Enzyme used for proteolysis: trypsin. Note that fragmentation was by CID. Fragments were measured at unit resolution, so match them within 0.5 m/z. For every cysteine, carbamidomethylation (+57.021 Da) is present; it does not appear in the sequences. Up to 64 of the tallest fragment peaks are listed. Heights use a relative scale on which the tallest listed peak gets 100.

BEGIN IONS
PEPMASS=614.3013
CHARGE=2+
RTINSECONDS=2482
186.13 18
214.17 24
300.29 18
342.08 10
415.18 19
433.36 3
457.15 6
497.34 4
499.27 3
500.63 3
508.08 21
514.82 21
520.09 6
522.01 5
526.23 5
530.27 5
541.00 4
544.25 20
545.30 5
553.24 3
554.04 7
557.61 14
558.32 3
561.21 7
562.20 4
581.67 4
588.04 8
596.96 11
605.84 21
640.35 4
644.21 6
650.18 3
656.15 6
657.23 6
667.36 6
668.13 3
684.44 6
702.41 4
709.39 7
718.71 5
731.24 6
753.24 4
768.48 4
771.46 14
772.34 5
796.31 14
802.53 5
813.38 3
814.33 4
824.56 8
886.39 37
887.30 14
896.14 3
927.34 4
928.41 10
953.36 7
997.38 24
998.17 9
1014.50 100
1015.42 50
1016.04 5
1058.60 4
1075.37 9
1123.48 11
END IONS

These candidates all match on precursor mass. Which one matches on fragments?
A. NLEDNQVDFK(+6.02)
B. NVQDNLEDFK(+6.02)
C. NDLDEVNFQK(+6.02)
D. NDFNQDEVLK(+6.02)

Choose B, NVQDNLEDFK(+6.02). b and y ions matched to peaks: 7 for A, 16 for B, 4 for C and 4 for D.

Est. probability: 99%
Fragment ions: 300.29: y2 | 415.18: y3 | 544.25: y4 | 771.46: y6 | 886.39: y7 | 1014.50: y8 | 508.08: y8++ | 557.61: y9++ | 214.17: b2 | 342.08: b3 | 457.15: b4 | 684.44: b6 | 813.38: b7 | 928.41: b8 | 1075.37: b9 | 526.23: y4-H2O | 640.35: y5-NH3 | 997.38: y8-NH3 | 553.24: b5-H2O | 667.36: b6-NH3 | 796.31: b7-NH3 | 186.13: a2 | 545.30: y4 M+1 | 772.34: y6 M+1 | 887.30: y7 M+1 | 1015.42: y8 M+1